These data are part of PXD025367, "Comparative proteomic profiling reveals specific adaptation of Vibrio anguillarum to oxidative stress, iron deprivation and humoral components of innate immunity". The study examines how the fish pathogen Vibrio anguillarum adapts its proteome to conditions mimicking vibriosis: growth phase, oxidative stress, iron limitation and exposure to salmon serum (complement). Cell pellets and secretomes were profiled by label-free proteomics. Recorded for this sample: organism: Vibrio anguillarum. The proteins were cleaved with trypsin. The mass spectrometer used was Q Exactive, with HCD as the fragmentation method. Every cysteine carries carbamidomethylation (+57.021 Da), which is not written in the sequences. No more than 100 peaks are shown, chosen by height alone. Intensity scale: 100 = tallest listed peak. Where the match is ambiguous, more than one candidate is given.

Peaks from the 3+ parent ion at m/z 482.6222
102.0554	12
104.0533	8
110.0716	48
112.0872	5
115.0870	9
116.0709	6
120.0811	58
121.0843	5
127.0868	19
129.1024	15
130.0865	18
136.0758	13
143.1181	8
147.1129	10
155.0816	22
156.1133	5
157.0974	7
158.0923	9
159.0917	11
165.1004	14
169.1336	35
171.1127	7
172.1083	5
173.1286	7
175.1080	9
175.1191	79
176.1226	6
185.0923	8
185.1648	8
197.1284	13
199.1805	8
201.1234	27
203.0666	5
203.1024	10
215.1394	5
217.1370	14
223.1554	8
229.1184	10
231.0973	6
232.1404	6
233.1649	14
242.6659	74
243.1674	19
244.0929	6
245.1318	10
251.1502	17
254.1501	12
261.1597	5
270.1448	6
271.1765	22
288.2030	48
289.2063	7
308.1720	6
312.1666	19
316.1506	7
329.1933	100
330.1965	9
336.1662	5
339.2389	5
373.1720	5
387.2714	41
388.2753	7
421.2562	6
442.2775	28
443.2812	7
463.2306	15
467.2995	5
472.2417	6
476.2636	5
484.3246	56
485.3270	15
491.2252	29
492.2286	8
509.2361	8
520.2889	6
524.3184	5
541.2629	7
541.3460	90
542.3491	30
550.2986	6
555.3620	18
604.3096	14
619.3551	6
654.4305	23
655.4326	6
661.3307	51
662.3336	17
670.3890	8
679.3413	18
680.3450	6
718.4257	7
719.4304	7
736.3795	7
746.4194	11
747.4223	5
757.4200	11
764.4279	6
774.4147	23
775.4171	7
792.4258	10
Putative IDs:
#1 EELHLGILGPVIR, probability 0.99
Modified residues: none
Calculated mass: 1444.8402 Da
Error: +3.2 ppm
Bond coverage: 8 of 12
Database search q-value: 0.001
Measured neutral mass: 1444.845 Da
Order not shown by the fragments: E1-H4, L5-G6
Explained peaks:
102.0554	a1
110.0716	H immonium
112.0872	R-NH3 immonium
127.0868	GP-CO internal
143.1181	LG-CO internal
155.0816	GP internal
158.0923	y1-NH3
169.1336	PV-CO internal
171.1127	LG internal
175.1191	y1
176.1226	y1 13C
197.1284	PV internal
223.1554	LH-CO internal
231.0973	a2
242.6659	y4++
243.1674	y4++ 13C
251.1502	LH internal
254.1501	GPV internal
271.1765	y5++
288.2030	y2
289.2063	y2 13C
308.1720	HLG internal
387.2714	y3
388.2753	y3 13C
421.2562	LHLG internal
467.2995	y4-NH3
484.3246	y4
485.3270	y4 13C
491.2252	b4-H2O
492.2286	b4-H2O 13C
509.2361	b4
524.3184	y5-NH3
541.3460	y5
542.3491	y5 13C
604.3096	b5-H2O
654.4305	y6
655.4326	y6 13C
661.3307	b6-H2O
662.3336	b6-H2O 13C
679.3413	b6
680.3450	b6 13C
764.4279	a7
774.4147	b7-H2O
775.4171	b7-H2O 13C
792.4258	b7